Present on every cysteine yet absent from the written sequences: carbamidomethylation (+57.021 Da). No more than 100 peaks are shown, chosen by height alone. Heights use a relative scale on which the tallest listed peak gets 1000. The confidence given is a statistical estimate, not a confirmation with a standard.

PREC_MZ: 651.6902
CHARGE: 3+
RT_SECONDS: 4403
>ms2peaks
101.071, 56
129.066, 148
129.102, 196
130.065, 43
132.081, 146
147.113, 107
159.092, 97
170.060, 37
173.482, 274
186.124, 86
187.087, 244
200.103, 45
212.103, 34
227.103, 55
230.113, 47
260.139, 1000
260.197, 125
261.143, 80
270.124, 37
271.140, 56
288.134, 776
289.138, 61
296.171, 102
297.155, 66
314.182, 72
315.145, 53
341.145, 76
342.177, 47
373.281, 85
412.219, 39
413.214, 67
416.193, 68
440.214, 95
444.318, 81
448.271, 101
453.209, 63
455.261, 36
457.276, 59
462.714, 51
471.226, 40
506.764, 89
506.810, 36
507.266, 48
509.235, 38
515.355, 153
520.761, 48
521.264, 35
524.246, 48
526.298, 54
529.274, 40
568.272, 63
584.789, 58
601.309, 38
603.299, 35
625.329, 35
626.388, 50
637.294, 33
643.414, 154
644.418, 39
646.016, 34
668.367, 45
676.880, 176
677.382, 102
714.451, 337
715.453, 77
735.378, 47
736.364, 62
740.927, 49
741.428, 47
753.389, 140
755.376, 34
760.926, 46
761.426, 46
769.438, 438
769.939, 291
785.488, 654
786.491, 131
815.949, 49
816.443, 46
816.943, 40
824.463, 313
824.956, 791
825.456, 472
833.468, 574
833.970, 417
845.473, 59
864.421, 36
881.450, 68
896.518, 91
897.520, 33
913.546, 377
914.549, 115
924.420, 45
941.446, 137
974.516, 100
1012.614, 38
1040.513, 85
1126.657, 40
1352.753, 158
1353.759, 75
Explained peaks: 147.11 y1 +K, 260.20 y2 +L, 373.28 y3 +L, 444.32 y4 +A, 515.36 y5 +A, 643.41 y6 +Q, 714.45 y7 +A, 785.49 y8 +A, 913.55 y9 +Q, 457.28 y9++, 1012.61 y10 +V, 506.81 y10++, 1126.66 y11 +N, 1352.75 y13 +PE, 676.88 y13++, 740.93 y14++ +K, 769.44 y15++ +G, 833.47 y16++ +Q, 288.13 b2 +TW, 416.19 b3 +Q, 601.31 b5 +GK, 941.45 b8 +PEN, 471.23 b8++, 1040.51 b9 +V, 520.76 b9++, 584.79 b10++ +Q, 755.38 b14++, 129.10 y1-H2O, 626.39 y6-NH3, 896.52 y9-NH3, 668.37 y13-NH3++, 760.93 y15-NH3++, 824.46 y16-H2O++, 824.96 y16-NH3++, 270.12 b2-H2O, 924.42 b8-NH3, 462.71 b8-NH3++, 260.14 a2, 646.02 parent-NH3+++, 186.12 int(GK), 200.10 int(QA), 227.10 int(PE), 271.14 int(QAA), 314.18 int(QGK), 315.15 int(WQ), 341.15 int(PEN), 342.18 int(NVQ), 412.22 int(GKPE), 413.21 int(NVQA), 440.21 int(PENV), 568.27 int(PENVQ), 101.07 imm. Q, 159.09 imm. W, 261.14 a2 13C, 289.14 b2 13C, 521.26 b9++ 13C, 644.42 y6 13C, 677.38 y13++ 13C, 715.45 y7 13C, 741.43 y14++ 13C, 761.43 y15-NH3++ 13C, 769.94 y15++ 13C, 786.49 y8 13C, 825.46 y16-NH3++ 13C, 833.97 y16++ 13C, 897.52 y9-NH3 13C, 914.55 y9 13C, 1353.76 y13 13C
Match: TWQGKPENVQAAQAALLK
Certainty: 0.99
Modifications: none; Molecular formula: C87H141N25O26; Theoretical neutral mass: 1952.0480 Da; Error: +0.4 ppm; Cleavages seen: 15 of 17; Source protein: Fructose-bisphosphate aldolase 1, chloroplastic (ALDCHL, Q42690); Position in protein: 327-344; Precursor neutral mass: 1952.049 Da

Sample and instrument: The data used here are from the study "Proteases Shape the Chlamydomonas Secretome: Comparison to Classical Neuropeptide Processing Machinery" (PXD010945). The biological source of the sample is Chlamydomonas reinhardtii. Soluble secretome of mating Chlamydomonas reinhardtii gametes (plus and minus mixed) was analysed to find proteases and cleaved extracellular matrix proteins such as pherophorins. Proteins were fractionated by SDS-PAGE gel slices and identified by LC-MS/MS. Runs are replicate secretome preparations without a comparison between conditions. The sample: material: soluble secretome of mating gametes; extract: SDS-PAGE gel slice, tryptic digest. The peptides come from proteins digested with trypsin. Fragmentation by HCD; spectra measured on Orbitrap Fusion.